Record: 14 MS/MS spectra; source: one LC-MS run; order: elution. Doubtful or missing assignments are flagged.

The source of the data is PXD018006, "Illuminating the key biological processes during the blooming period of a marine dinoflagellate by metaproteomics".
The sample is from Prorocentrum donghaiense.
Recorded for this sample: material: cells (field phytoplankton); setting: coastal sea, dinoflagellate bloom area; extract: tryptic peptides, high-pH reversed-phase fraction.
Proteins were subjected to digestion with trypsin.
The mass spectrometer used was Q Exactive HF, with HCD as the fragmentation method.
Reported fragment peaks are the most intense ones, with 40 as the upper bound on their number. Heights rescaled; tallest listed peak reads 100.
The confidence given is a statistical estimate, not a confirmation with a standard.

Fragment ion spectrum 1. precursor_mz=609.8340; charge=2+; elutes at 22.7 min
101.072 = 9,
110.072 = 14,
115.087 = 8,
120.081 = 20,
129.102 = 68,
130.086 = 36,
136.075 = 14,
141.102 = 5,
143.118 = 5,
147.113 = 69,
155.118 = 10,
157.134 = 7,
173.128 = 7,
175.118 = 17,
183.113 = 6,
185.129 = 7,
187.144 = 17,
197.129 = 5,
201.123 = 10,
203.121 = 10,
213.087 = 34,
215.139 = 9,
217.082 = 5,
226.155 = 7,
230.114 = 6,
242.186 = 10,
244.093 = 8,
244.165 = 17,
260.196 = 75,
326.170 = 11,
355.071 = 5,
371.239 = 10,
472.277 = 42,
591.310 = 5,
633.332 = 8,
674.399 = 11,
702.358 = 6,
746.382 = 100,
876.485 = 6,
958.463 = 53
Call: TIRYPDPDIK picked at isotope +1
Confidence in the match: 0.99
Lower-ranked matches: none found
Modified residues: none
Calculated mass: 1216.6452 Da
Assigned peaks: 129.102: y1-H2O, 130.086: y1-NH3, 136.075: imm Y, 147.113: y1, 187.144: a2, 197.129: b2-H2O, 213.087: int PD, 215.139: b2, 242.186: y2-H2O, 260.196: y2, 326.170: int PDI, 371.239: b3, 472.277: y4, 746.382: b6, 958.463: b8

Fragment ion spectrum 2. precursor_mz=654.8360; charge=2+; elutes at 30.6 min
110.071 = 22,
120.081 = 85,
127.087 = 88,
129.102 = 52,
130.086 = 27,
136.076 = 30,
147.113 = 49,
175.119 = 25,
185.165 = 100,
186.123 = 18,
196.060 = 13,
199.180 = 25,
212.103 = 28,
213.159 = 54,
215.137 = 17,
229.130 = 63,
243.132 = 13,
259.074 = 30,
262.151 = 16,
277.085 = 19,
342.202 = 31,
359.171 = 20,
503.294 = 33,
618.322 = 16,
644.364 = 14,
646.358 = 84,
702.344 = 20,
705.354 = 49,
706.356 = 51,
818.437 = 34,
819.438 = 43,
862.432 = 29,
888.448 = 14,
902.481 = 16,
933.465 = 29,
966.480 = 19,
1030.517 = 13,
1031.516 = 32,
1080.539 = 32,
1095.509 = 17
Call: [Carbamyl]-GKFATDPSLAMK
Confidence in the match: 0.55
Lower-ranked matches: GK[Carbamyl]FATDPSLAMK (0.25)
Assigned peaks under the best match: 120.081: imm F, 129.102: y1-H2O, 130.086: y1-NH3, 147.113: y1, 212.103: b2-NH3, 229.130: b2, 359.171: b3-NH3, 646.358: y6, 862.432: y8, 933.465: y9, 1031.516: b10, 1080.539: y10

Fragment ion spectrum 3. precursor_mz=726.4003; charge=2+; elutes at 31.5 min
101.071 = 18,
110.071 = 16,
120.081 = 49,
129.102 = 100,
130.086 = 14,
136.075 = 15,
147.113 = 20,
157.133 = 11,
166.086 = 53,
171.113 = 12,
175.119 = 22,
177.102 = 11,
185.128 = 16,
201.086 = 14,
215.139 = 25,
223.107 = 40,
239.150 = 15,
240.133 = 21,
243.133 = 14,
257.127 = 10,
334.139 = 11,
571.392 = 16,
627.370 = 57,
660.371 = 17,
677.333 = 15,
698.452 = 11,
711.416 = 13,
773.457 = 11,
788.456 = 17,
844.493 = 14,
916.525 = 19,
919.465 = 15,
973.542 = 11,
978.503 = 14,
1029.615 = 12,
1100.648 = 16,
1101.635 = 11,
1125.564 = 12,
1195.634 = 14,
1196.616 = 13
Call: KQFE[Methyl]K[Methyl]VQLAEGF
Confidence in the match: 0.85
Lower-ranked matches: none found
Modified residues: methylation on E4 and methylation on K5
Calculated mass: 1450.7820 Da
Assigned peaks: 101.071: imm Q, 120.081: imm F, 166.086: y1, 223.107: y2, 239.150: b2-H2O, 240.133: b2-NH3, 334.139: y3-H2O, 916.525: b7, 1029.615: b8, 1100.648: b9, 1195.634: y10

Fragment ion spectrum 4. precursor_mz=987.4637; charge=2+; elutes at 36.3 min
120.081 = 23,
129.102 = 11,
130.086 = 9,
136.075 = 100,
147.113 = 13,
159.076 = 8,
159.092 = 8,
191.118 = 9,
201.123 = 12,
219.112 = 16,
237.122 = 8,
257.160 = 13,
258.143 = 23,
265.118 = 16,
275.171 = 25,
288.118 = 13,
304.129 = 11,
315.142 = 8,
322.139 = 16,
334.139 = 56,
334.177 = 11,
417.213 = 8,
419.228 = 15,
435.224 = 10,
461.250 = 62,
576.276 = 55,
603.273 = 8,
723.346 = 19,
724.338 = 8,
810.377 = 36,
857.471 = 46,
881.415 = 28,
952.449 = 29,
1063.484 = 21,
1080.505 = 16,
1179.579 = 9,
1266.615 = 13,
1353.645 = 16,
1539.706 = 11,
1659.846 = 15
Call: LGYTGESSVQAASFN[Deamidated]WQK
Confidence in the match: 0.99
Lower-ranked matches: none found
Modified residues: deamidation on N15
Calculated mass: 1972.9167 Da
Assigned peaks: 120.081: imm F, 129.102: y1-H2O, 130.086: y1-NH3, 136.075: imm Y, 147.113: y1, 159.076: int TG, 159.092: imm W, 237.122: int YT-CO, 257.160: y2-H2O, 258.143: y2-NH3, 265.118: int YT, 275.171: y2, 288.118: int TGE, 304.129: int GYT-H2O, 315.142: int WQ, 322.139: int GYT, 334.177: b3, 417.213: b4-H2O, 435.224: b4, 461.250: y3, 576.276: y4, 603.273: b6-H2O, 723.346: y5, 810.377: y6, 881.415: y7, 952.449: y8, 1063.484: y9-NH3, 1080.505: y9, 1179.579: y10, 1266.615: y11, 1353.645: y12, 1539.706: y14

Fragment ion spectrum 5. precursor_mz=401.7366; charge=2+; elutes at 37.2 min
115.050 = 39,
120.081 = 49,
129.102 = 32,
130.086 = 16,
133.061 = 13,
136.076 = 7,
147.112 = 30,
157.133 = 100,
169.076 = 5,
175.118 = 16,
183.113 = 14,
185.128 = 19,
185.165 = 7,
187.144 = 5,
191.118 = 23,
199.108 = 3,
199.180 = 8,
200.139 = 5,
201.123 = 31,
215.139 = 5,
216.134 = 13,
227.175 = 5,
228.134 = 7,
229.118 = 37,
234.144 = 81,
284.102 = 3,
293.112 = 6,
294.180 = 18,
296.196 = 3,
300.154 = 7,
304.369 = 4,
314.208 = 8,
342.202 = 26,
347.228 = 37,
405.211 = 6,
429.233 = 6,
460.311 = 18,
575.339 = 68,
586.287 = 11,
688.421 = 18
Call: [Carbamyl]-AIDLISK
Confidence in the match: 0.65
Lower-ranked matches: [Carbamyl]-AIDIISK (0.25)
Assigned peaks under the best match: 115.050: b1, 129.102: y1-H2O, 130.086: y1-NH3, 147.112: y1, 183.113: int IS-H2O, 199.180: int LI-CO, 200.139: a2, 201.123: int IS, 216.134: y2-H2O, 227.175: int LI, 228.134: b2, 229.118: int ID, 234.144: y2, 296.196: int LIS-H2O, 314.208: int LIS, 342.202: int IDL, 347.228: y3, 429.233: int DLIS, 460.311: y4, 575.339: y5, 688.421: y6

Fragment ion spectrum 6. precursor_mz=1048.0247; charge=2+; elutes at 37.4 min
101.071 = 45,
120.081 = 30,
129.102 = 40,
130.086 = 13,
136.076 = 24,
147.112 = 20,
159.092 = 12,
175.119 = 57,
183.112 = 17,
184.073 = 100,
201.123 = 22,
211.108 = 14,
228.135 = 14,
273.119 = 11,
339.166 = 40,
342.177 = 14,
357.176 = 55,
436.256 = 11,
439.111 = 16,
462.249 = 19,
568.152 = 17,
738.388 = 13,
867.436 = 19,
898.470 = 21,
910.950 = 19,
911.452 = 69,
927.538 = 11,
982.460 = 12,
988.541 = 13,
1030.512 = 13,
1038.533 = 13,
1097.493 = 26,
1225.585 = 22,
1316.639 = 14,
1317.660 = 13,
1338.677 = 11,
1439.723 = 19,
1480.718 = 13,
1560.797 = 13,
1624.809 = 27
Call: EVQIGQTLKDDEYIGMVR picked at isotope +1
Confidence in the match: 0.85
Lower-ranked matches: EVQIGQ[Deamidated]TLKDDEYIGMVR (0.05)
Modified residues: none
Calculated mass: 2093.0463 Da
Assigned peaks under the best match: 101.071: imm Q, 136.076: imm Y, 175.119: y1, 201.123: a2, 211.108: b2-H2O, 228.135: int VQ, 339.166: b3-H2O, 357.176: b3, 462.249: y4, 738.388: y6, 867.436: y7, 910.950: b16++, 911.452: b16++ M+1, 982.460: y8, 1038.533: precursor-H2O++, 1097.493: y9, 1225.585: y10, 1338.677: y11, 1439.723: y12, 1624.809: y14

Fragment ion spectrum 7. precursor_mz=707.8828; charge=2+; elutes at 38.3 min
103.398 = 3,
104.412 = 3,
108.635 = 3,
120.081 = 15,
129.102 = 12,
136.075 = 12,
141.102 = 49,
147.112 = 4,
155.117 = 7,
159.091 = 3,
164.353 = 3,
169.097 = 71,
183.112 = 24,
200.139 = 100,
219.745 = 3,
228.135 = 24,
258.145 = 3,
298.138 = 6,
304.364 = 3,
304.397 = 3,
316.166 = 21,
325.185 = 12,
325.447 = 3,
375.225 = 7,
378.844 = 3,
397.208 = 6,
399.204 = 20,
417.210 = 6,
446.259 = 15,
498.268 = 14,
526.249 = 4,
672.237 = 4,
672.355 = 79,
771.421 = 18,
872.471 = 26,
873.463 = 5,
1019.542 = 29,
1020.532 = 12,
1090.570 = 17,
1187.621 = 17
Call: no peptide assigned

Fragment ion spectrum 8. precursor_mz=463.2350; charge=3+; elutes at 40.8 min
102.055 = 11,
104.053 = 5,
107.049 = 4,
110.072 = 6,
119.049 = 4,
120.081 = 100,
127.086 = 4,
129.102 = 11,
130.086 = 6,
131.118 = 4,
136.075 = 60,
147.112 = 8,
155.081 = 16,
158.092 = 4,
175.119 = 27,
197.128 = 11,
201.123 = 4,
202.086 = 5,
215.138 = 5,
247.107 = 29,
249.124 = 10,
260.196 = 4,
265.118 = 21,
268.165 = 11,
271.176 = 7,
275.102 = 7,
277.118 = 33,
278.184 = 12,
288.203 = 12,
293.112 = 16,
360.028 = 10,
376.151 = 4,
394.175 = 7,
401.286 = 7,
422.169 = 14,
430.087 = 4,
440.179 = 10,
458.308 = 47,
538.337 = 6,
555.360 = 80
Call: unknown

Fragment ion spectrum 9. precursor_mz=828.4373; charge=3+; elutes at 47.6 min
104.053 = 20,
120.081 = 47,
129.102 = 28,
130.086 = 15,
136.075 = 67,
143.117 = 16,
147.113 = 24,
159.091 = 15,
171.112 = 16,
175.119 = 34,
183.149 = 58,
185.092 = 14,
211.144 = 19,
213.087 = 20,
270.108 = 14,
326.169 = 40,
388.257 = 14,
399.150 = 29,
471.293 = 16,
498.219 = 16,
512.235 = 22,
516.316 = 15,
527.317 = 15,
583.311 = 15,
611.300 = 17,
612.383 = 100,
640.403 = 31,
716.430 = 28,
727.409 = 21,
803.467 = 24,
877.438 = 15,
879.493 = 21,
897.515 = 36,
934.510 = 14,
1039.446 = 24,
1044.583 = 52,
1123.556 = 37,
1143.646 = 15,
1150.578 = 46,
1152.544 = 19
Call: no reliable match

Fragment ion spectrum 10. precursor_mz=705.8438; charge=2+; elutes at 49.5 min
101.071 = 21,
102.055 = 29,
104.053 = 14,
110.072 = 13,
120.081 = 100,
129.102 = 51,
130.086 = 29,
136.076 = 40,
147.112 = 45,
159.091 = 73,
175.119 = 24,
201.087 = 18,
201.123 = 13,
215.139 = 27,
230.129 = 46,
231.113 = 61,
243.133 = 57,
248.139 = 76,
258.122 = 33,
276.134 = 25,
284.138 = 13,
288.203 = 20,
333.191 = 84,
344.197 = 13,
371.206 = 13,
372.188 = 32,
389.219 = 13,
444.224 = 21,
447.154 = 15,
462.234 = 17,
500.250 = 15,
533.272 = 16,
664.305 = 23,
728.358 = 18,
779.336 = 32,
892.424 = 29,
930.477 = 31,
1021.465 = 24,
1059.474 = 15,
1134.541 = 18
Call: QFLELDMAEWK picked at isotope +1
Confidence in the match: 0.99
Lower-ranked matches: none found
Modified residues: none
Calculated mass: 1408.6697 Da
Assigned peaks: 101.071: a1, 102.055: imm E, 104.053: imm M, 120.081: imm F, 129.102: y1-H2O, 130.086: y1-NH3, 147.112: y1, 159.091: imm W, 201.087: int AE, 215.139: int LE-CO, 243.133: int LE, 248.139: a2, 258.122: b2-H2O, 276.134: b2, 333.191: y2, 371.206: b3-H2O, 372.188: b3-NH3, 389.219: b3, 444.224: y3-H2O, 447.154: int DMAE, 462.234: y3, 500.250: b4-H2O, 533.272: y4, 664.305: y5, 728.358: b6-H2O, 779.336: y6, 892.424: y7, 1021.465: y8, 1059.474: b9-H2O, 1134.541: y9

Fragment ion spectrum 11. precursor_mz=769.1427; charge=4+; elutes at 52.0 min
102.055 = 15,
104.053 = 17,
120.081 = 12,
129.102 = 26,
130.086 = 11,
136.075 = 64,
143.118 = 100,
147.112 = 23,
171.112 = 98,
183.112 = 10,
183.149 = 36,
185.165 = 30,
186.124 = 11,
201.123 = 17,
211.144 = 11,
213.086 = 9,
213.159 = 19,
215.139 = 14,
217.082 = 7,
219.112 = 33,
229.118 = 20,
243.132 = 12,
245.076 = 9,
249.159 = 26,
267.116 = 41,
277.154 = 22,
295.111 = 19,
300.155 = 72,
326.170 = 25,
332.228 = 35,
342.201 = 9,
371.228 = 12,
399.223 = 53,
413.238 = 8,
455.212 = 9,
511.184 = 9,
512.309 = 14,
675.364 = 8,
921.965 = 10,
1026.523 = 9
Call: GLEVLYMTDPID[Methyl]EYTVQQLKEFDGKK
Confidence in the match: 0.10
Lower-ranked matches: GLEVLYMTDPIDEYTVQQLKEFD[Methyl]GKK (0.10); GLEVLYMTDPIDE[Methyl]YTVQQLKEFDGKK (0.05); GLEVLYMTDPIDEYTVQQLKE[Methyl]FDGKK (0.05)
Assigned peaks under the best match: 102.055: imm E, 104.053: imm M, 120.081: imm F, 129.102: y1-H2O, 130.086: y1-NH3, 136.075: imm Y, 143.118: a2, 147.112: y1, 171.112: b2, 183.112: int TV-H2O, 183.149: int PI-CO, 185.165: int VL-CO, 186.124: int GK, 201.123: int TV, 211.144: int PI, 213.086: int DP, 213.159: int VL, 215.139: int LE-CO, 217.082: int TD, 229.118: int EV, 243.132: int LE, 249.159: int LY-CO, 267.116: int YM-CO, 277.154: int LY, 295.111: int YM, 300.155: b3, 326.170: int DPI, 332.228: y3, 342.201: int LEV, 371.228: a4, 399.223: b4, 455.212: int DPID[Methyl], 511.184: int YMTD, 512.309: b5, 675.364: b6

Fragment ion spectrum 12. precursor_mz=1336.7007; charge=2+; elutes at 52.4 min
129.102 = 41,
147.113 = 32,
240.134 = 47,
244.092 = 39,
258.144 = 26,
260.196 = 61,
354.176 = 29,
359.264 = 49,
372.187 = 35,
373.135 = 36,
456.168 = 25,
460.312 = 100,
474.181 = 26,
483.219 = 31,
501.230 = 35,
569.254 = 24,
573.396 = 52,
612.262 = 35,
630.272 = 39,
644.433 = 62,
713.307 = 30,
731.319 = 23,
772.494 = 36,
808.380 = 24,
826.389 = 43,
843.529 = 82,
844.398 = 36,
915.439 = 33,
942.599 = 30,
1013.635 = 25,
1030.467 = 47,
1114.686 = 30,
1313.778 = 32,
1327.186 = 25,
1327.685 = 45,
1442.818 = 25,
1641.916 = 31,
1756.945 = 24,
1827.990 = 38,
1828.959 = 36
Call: EKNEETIADAQEAQTAVAQALTVLK picked at isotope +1
Confidence in the match: 0.99
Lower-ranked matches: none found
Modified residues: none
Calculated mass: 2670.3712 Da
Assigned peaks: 129.102: y1-H2O, 147.113: y1, 240.134: b2-H2O, 244.092: int NE, 258.144: b2, 260.196: y2, 354.176: b3-H2O, 359.264: y3, 372.187: b3, 373.135: int NEE, 460.312: y4, 474.181: int NEET, 483.219: b4-H2O, 501.230: b4, 573.396: y5, 612.262: b5-H2O, 630.272: b5, 644.433: y6, 713.307: b6-H2O, 731.319: b6, 772.494: y7, 826.389: b7-H2O, 843.529: y8, 844.398: b7, 915.439: b8, 942.599: y9, 1013.635: y10, 1030.467: b9, 1114.686: y11, 1313.778: y13, 1327.186: precursor-H2O++, 1327.685: precursor-NH3++, 1442.818: y14, 1641.916: y16, 1756.945: y17, 1827.990: y18

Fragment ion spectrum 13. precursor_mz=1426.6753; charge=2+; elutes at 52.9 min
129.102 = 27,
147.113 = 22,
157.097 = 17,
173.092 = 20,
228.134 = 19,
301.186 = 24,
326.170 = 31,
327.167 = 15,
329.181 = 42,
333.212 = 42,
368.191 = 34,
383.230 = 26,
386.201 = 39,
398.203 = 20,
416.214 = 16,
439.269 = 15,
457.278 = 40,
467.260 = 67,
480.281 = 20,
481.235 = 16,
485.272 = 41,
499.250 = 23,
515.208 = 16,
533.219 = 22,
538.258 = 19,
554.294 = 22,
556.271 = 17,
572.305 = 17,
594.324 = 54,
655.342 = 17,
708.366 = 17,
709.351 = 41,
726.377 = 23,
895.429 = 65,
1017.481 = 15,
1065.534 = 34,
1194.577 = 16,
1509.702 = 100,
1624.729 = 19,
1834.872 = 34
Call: GVATGVSTATGDPIDPAM[Oxidation]EGIWDNFSVK picked at isotope +1
Confidence in the match: 0.90
Lower-ranked matches: GVATGVSTATGDPIDP[Oxidation]AMEGIWDNFSVK picked at isotope +1 (0.05)
Modified residues: oxidation on M18
Calculated mass: 2850.3382 Da
Assigned peaks under the best match: 129.102: a2, 147.113: y1, 157.097: b2, 173.092: int AT, 228.134: b3, 301.186: a4, 326.170: int DPI, 329.181: b4, 333.212: y3, 368.191: b5-H2O, 386.201: b5, 457.278: a6, 467.260: b6-H2O, 480.281: y4, 485.272: b6, 554.294: b7-H2O, 572.305: b7, 594.324: y5, 655.342: b8-H2O, 709.351: y6, 726.377: b9-H2O, 895.429: y7, 1017.481: b12, 1065.534: y9, 1194.577: y10, 1509.702: y13, 1624.729: y14, 1834.872: y16

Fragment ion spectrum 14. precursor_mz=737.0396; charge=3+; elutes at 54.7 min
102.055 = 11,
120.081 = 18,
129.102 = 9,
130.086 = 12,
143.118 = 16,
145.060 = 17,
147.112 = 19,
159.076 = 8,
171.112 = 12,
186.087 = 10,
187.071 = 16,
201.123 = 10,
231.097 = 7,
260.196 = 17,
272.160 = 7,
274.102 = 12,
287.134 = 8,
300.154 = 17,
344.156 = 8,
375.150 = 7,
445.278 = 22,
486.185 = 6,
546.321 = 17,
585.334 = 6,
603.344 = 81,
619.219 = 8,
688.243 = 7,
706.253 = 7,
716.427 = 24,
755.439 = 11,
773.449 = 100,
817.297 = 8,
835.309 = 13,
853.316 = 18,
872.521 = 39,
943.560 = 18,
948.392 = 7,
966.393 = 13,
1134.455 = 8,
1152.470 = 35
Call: SGETEDSFIADLAVGLGTGQIK picked at isotope +1
Confidence in the match: 0.99
Lower-ranked matches: none found
Modified residues: none
Calculated mass: 2207.0958 Da
Assigned peaks: 102.055: imm E, 120.081: imm F, 129.102: y1-H2O, 130.086: y1-NH3, 143.118: int AV-CO, 145.060: b2, 147.112: y1, 159.076: int GT, 171.112: int AV, 186.087: int GQ, 187.071: int GE, 231.097: int ET, 260.196: y2, 272.160: int LGT, 274.102: b3, 287.134: int TGQ, 300.154: int IAD, 344.156: int GTGQ, 375.150: b4, 445.278: y4, 486.185: b5-H2O, 546.321: y5, 585.334: y6-H2O, 603.344: y6, 619.219: b6, 688.243: b7-H2O, 706.253: b7, 716.427: y7, 755.439: y8-H2O, 773.449: y8, 835.309: b8-H2O, 853.316: b8, 872.521: y9, 943.560: y10, 948.392: b9-H2O, 966.393: b9, 1134.455: b11-H2O, 1152.470: b11